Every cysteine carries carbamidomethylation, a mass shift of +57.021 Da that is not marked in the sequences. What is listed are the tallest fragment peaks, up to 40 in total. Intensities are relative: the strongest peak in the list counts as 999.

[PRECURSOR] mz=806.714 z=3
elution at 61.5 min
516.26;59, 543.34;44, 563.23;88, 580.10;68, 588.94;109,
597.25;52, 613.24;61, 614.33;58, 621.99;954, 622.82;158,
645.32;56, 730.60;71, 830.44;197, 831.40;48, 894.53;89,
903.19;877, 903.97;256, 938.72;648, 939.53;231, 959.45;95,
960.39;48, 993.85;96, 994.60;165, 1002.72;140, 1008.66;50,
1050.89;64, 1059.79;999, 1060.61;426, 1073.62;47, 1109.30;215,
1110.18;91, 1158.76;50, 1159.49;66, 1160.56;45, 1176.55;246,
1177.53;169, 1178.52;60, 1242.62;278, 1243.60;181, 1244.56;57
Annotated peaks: 1059.79 y19++, 621.99 y11++, 903.19 y16++, 938.72 y17++, 1242.62 y11, 1176.55 b11, 1109.30 y20++, 830.44 y7, 1243.60 y11 isotope, 1177.53 b11 isotope, 1002.72 y18++, 588.94 b11++, 959.45 y8, 730.60 b14++, 1159.49 b11-NH3, 516.26 y4, 645.32 y5, 597.25 b6-NH3, 1008.66 b19++, 831.40 y7 isotope, 1160.56 b11-NH3 isotope, 543.34 b5
Best match: NSVNQAPEHAQPGEEGQEIEVR [high, 99%]
Modifications: none
Formula: C99H156N32O39
Monoisotopic mass: 2417.1207 Da
Bond coverage: 11 of 21
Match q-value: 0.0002
Precursor neutral mass: 2417.120 Da
Order not fixed by the main ion series: N1-S2, P7-Q11, P12-E14, G16-Q17, E20-R22

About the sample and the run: Sample details: organism: Bdellovibrio bacteriovorus; material: cells; extract: sucrose gradient top fraction (soluble cytosolic proteins); method: LTQ Orbitrap Velos, CID, 120 min stepped gradient. Protease: trypsin. Precursors were fragmented using CID. Fragment masses are of low resolution, good to about 0.5 m/z.